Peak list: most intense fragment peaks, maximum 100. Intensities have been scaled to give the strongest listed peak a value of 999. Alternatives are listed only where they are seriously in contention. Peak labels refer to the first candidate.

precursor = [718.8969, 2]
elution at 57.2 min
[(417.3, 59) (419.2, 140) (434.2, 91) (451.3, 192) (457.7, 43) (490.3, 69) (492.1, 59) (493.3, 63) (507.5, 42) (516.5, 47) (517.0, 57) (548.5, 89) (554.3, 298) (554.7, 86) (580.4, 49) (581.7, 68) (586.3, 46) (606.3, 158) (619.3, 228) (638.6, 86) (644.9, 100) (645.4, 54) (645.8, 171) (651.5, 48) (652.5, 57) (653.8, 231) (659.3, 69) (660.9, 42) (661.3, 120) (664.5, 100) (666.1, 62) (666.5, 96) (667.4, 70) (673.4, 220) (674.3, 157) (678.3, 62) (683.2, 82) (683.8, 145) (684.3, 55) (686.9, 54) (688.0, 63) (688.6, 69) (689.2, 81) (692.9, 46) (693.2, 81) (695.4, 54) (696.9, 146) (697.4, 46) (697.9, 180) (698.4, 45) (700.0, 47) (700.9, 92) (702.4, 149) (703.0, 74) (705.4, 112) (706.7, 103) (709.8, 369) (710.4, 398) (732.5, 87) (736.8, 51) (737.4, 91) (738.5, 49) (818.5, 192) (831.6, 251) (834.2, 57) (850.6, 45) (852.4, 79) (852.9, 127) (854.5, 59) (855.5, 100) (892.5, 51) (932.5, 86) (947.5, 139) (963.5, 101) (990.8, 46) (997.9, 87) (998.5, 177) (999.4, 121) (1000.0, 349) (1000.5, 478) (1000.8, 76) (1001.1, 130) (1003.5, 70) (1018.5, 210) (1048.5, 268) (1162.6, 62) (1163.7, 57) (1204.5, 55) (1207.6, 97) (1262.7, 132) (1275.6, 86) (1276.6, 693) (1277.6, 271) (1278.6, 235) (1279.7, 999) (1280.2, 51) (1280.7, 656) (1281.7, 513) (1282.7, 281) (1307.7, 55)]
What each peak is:
y3+ +C[Carbamidomethyl]VR 434.2
y5+ +TA 606.3
y6+ +V 705.4
y7+ +L 818.5
y8+ +E 947.5
y9+ +A 1018.5
b1+ +[TMTpro]-N 419.2
b2+ +A 490.3
b3+ +E 619.3
b4+ +L 732.5
b5+ +V 831.6
b6+ +T 932.5
b7+ +A 1003.5
b9+ +C[Carbamidomethyl]V 1262.7
y3-NH3+ 417.3
precursor-H2O++ 710.4
What it could be:
* [TMTpro]-NAELVTAC[Carbamidomethyl]VR [0.99]
Backbone bonds with an ion: 8 of 9; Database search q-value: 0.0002; Protein match: SD-repeat containing protein B domain-containing protein (KY5_0206c, A0A291Q152); Protein positions: 171-180; Taxon: Streptomyces formicae; Precursor neutral mass: 1435.779 Da; Order not fixed by the main ion series: C8-V9

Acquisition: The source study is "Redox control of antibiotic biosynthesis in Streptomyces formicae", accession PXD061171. Sampled organism(s): Streptomyces formicae. The sample: material: whole-cell biomass; medium: SFM agar; time: 5 days growth. The peptides come from proteins digested with trypsin. Instrument: Orbitrap Eclipse, CID. Fragments were measured at unit resolution, so match them within 0.5 m/z.